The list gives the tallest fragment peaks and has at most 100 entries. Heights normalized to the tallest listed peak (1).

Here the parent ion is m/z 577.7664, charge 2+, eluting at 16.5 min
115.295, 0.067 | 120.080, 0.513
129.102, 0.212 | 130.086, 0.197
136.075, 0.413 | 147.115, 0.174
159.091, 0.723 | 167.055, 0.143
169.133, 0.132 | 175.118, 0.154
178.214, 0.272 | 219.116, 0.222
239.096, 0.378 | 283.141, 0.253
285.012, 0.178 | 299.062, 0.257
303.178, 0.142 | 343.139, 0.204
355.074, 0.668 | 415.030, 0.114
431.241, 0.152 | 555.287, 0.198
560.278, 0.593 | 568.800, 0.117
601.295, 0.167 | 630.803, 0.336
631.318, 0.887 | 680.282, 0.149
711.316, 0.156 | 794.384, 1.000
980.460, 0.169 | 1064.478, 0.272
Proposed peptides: {"SSWYAEQQR": "99%"}
Mods: none; Calculated monoisotopic mass: 1153.5152 Da; Explained intensity: 46%; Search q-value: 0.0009; Protein match: Uncharacterized protein (I4F81_005570, A0ACC3BYQ3); Precursor neutral mass: 1153.518 Da; Peptide ends: one end was not made by the enzyme; Residues the ladder does not order: none
Fragment ions: 136.075 -> Imm-Y | 159.091 -> Imm-W | 175.118 -> y1 | 303.178 -> y2 | 343.139 -> b3-H2O | 431.241 -> y3 | 560.278 -> y4 | 631.318 -> y5 | 794.384 -> y6 | 980.460 -> y7

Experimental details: Organism: Pyropia haitanensis. Experimental condition: material: thalli; treatment: desiccation to 5% relative water content. Digestion of the proteins employed trypsin. Instrument and fragmentation method: Orbitrap Fusion Lumos, HCD.